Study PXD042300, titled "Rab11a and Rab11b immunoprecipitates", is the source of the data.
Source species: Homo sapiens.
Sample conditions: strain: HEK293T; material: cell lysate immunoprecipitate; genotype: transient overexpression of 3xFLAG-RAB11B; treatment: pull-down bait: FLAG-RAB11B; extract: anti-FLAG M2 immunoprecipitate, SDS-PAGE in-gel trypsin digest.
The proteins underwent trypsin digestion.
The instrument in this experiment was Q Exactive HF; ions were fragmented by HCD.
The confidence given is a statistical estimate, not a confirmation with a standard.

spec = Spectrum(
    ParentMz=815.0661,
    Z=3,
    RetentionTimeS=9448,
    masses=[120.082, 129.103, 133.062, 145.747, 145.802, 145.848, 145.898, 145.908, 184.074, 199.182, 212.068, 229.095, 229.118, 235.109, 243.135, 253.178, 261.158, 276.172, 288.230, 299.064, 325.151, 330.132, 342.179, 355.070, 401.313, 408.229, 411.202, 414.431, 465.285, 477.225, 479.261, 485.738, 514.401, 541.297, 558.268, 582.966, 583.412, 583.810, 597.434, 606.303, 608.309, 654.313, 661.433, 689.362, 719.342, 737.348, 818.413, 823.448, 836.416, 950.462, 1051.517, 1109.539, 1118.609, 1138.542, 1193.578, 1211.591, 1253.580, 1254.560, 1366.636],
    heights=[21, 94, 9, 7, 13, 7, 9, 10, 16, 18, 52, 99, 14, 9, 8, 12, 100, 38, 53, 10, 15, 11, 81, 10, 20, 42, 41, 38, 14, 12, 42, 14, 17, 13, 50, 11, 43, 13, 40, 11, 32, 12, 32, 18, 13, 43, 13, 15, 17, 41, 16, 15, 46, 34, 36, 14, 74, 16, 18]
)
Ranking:
1) NNLSFIETSALDSTNVEEAFKN - 99%
Calculated monoisotopic mass: 2442.1551 Da; Matched intensity: 58%; Cleavages seen: 17 of 21; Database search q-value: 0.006; Taxon: Homo sapiens; Observed mass: 2442.176 Da; Cleavage: one end was not made by the enzyme; Order not shown by the fragments: S4-I6, T8-S9
Assignments: 133.062 y1 | 261.158 y2 | 408.229 y3 | 479.261 y4 | 608.309 y5 | 737.348 y6 | 836.416 y7 | 950.462 y8 | 1051.517 y9 | 1138.542 y10 | 1253.580 y11 | 1366.636 y12 | 719.342 y13++ | 229.095 b2 | 342.179 b3 | 689.362 b6 | 818.413 b7 | 212.068 b2-NH3 | 325.151 b3-NH3 | 411.202 b4-H2O | 558.268 b5-H2O | 229.118 int(LD) | 235.109 int(SF) | 243.135 int(IE) | 276.172 int(FK) | 330.132 int(EEA) | 120.082 imm F